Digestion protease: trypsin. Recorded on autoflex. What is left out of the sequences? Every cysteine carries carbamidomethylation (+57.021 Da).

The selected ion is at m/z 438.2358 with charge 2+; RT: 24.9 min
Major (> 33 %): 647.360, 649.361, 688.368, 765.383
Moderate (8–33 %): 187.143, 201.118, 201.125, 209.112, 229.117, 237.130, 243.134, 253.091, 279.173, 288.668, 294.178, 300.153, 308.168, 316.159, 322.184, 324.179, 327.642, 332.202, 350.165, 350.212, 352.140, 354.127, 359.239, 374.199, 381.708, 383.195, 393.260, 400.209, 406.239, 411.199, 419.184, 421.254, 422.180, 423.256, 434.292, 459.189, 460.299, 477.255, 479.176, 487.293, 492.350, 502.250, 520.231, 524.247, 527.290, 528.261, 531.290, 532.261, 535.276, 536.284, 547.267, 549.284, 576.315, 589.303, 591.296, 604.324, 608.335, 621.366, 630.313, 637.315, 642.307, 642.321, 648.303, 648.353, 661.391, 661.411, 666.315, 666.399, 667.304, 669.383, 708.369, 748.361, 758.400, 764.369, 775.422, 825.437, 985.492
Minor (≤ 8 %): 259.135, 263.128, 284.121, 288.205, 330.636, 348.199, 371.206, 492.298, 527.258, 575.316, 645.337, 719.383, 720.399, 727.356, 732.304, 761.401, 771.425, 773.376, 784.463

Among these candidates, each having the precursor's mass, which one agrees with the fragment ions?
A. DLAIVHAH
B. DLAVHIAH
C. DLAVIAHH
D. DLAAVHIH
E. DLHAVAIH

It is B, DLAVHIAH. The counts of b and y ions that match are 8 for A, 10 for B, 8 for C, 7 for D and 5 for E.

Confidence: 99%
Ion assignments: 647.360: y6, 649.361: b6, 322.184: y3-H2O, 536.284: b5, 229.117: b2, 477.255: y4, 288.668: y5 2+, 576.315: y5, 324.179: y6 2+, 621.366: a6, 300.153: b3, 201.125: a2, 720.399: b7